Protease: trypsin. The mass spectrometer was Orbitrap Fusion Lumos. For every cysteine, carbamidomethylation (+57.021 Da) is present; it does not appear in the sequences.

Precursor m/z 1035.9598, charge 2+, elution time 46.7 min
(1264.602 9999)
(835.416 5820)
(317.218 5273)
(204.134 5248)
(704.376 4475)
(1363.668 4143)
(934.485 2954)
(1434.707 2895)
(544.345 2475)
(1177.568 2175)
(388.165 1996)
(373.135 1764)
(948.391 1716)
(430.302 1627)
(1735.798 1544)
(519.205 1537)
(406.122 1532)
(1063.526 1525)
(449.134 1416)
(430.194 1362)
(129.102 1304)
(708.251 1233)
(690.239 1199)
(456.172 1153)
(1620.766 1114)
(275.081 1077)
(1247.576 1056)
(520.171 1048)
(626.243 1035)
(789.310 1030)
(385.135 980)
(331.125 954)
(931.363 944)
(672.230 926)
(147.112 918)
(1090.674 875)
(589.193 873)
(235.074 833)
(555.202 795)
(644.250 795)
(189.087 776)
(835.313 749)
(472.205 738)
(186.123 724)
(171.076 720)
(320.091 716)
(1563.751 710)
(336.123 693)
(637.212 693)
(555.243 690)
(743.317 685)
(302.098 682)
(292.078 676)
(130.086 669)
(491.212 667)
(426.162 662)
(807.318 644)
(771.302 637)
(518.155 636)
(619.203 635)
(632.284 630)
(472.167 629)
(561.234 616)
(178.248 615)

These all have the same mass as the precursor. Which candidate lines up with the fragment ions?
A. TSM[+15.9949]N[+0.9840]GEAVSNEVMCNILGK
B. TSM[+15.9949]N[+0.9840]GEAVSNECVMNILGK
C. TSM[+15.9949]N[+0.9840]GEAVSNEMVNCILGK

Option: A; peptide: TSM[+15.9949]N[+0.9840]GEAVSNEVMCNILGK. Ion types: b and y; matched: 21 for A, 19 for B and 19 for C.

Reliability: 99%
What each peak is: y1 +K at 147.112 | y2 +G at 204.134 | y3 +L at 317.218 | y4 +I at 430.302 | y5 +N at 544.345 | y6 +C at 704.376 | y7 +M at 835.416 | y8 +V at 934.485 | y9 +E at 1063.526 | y10 +N at 1177.568 | y11 +S at 1264.602 | y12 +V at 1363.668 | y13 +A at 1434.707 | y14 +E at 1563.751 | y15 +G at 1620.766 | y16 +N[+0.9840] at 1735.798 | b2 +TS at 189.087 | b3 +M[+15.9949] at 336.123 | b6 +N[+0.9840]GE at 637.212 | b7 +A at 708.251 | b8 +V at 807.318 | y1-H2O at 129.102 | y1-NH3 at 130.086 | y2-H2O at 186.123 | y11-NH3 at 1247.576 | b2-H2O at 171.076 | b6-H2O at 619.203 | b7-CH4SO at 644.250 | b7-H2O at 690.239 | b8-CH4SO at 743.317 | b8-H2O at 789.310 | int(SM[+15.9949]) at 235.074 | int(CN) at 275.081 | int(MC) at 292.078 | int(N[+0.9840]GE) at 302.098 | int(M[+15.9949]N[+0.9840]G) at 320.091 | int(SNE) at 331.125 | int(N[+0.9840]GEA) at 373.135 | int(CNI) at 388.165 | int(MCN) at 406.122 | int(VSNE) at 430.194 | int(M[+15.9949]N[+0.9840]GE) at 449.134 | int(MCNI) at 519.205